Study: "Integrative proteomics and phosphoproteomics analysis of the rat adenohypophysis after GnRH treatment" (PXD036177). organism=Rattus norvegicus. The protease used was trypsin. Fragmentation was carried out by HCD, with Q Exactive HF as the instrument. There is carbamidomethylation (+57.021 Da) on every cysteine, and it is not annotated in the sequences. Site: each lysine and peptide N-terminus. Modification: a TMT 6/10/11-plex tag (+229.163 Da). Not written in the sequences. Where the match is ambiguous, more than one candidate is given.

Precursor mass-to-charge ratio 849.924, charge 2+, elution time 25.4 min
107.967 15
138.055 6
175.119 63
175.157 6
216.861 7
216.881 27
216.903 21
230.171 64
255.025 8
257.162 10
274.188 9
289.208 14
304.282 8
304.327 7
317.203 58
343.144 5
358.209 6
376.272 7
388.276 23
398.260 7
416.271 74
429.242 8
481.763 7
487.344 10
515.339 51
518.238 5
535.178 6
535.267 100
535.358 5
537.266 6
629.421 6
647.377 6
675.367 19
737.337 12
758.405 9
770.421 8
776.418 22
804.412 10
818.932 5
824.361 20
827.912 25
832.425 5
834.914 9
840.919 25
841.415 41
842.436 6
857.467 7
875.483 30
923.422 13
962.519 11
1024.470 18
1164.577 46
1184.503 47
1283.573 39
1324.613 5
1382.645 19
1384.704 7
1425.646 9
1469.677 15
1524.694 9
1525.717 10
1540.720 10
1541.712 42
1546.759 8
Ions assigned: 175.119 = y1 +R, 274.188 = y2 +V, 535.267 = y4 +CT, 824.361 = y7 +SSD, 923.422 = y8 +V, 1024.470 = y9 +T, 1184.503 = y10 +C, 1283.573 = y11 +V, 1382.645 = y12 +V, 317.203 = b1 +S, 416.271 = b2 +V, 515.339 = b3 +V, 675.367 = b4 +C, 776.418 = b5 +T, 875.483 = b6 +V, 962.519 = b7 +S, 1164.577 = b9 +SD, 1324.613 = b10 +C, 1425.646 = b11 +T, 257.162 = y2-NH3, 358.209 = y3-NH3, 518.238 = y4-NH3, 398.260 = b2-H2O, 758.405 = b5-H2O, 857.467 = b6-H2O, 289.208 = a1, 388.276 = a2, 487.344 = a3, 647.377 = a4, 840.919 = precursor-H2O^2, 841.415 = precursor-NH3^2, 230.171 = whole tag
Best match: SVVCTVSSDCTVR 0.99
Formula: C65[13C]4H120N19[15N]O25S2
Calculated mass: 1697.8279 Da
Explained intensity: 72%
Cleavages seen: 11 of 12
Protein match: F-box and WD-40 domain protein 17 (Fbxw17, D3Z9G1)
Neutral mass: 1697.833 Da